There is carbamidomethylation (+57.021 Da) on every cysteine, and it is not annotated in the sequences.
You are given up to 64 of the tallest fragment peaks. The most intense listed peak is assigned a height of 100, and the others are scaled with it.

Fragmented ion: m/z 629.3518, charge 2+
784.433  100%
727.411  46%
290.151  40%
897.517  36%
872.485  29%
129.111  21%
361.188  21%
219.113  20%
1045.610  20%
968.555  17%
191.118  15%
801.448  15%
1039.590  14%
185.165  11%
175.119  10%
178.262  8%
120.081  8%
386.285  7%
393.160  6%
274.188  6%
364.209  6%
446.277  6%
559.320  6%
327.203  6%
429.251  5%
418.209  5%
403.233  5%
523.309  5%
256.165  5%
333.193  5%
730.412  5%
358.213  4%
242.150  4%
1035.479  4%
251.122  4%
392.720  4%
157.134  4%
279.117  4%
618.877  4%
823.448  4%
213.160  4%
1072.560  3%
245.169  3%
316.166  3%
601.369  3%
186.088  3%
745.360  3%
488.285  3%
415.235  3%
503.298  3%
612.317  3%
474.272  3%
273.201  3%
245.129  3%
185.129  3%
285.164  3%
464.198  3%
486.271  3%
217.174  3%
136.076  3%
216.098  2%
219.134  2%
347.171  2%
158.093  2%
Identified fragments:
y1	175.12
y2	274.19
y3	403.23
y5	559.32
y7	727.41
y7^2	364.21
y8	784.43
y8^2	392.72
y9	897.52
y10	968.56
y11	1039.59
b2	219.11
b3	290.15
b4	361.19
b5	474.27
y1-NH3	158.09
a2	191.12
a4	333.19
a5	446.28
internal-AL-CO	157.13
internal-AL	185.13
internal-ALG	242.15
internal-AAL	256.17
Imm-F	120.08
Best hit: AFAALGPAGVEVR, 99%
Formula: C57H92N16O16
Calculated monoisotopic mass: 1256.6877 Da
Share of listed intensity explained: 63%
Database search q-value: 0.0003
Protein: Probable transcriptional regulator protein, Fnr/CRP family (RHE_PD00288, Q8KLH0)
Neutral mass: 1256.689 Da
Order not fixed by the main ion series: A1-F2, P7-A8, G9-V10

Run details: The sample comes from Rhizobium etli CFN 42. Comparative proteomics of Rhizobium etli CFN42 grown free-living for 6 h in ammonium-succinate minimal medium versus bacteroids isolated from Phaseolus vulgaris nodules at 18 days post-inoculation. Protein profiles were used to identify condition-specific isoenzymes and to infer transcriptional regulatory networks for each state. The peptides result from digestion with trypsin. Instrument: LTQ; fragmentation: HCD.